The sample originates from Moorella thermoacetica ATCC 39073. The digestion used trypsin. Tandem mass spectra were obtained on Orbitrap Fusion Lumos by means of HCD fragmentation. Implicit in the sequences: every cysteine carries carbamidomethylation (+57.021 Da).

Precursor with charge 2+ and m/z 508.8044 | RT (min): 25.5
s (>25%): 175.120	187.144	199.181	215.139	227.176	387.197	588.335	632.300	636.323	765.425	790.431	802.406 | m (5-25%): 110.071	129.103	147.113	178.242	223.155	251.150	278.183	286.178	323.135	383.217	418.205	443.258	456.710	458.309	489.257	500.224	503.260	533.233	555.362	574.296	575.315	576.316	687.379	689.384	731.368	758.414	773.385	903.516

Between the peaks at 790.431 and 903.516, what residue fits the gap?
Observed 113.085, residue mass 113.084, matched to leucine or isoleucine (L/I).

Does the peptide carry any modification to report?
No reportable modification.

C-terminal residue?
K = lysine.

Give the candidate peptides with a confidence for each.
ILTTPTGVSK
P(correct): 0.99

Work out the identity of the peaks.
{"y8": 790.43, "y6": 588.34, "a2": 199.18, "b2": 227.18, "y9": 903.52, "y7": 689.38, "y1-H2O": 129.10, "y9-H2O^2": 443.26, "y1": 147.11}
Further peaks fit a co-eluting peptide: EMALAEAQR [z=2] - y1 175.12, y4 503.26, y5 574.30, y6 687.38, y7 758.41